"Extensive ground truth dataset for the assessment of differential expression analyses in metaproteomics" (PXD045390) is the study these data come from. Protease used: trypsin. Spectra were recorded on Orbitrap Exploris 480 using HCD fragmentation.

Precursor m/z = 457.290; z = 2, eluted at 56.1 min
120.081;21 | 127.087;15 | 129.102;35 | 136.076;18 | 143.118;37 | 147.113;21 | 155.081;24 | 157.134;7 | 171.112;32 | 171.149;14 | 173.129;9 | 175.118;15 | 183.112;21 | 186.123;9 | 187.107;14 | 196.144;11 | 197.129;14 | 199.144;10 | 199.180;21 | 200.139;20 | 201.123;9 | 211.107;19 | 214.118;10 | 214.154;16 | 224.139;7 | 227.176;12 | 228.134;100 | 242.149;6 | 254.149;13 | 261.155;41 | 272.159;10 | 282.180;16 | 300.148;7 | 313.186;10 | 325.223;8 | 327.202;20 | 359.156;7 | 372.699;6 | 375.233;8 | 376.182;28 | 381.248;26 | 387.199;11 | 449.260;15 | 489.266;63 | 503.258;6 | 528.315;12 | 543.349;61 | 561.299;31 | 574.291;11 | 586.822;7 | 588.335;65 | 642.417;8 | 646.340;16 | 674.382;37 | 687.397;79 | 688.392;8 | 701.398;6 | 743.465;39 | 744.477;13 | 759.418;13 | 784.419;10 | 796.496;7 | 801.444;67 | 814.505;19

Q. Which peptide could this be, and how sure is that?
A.
- VATVPVTVK (confidence 99%)

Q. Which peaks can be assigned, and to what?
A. 147.11: y1 | 543.35: y5 | 642.42: y6 | 743.47: y7 | 814.51: y8 | 171.11: b2 | 272.16: b3 | 129.10: y1-H2O | 796.50: y8-H2O | 254.15: b3-H2O | 143.12: a2

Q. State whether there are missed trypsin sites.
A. Zero missed sites.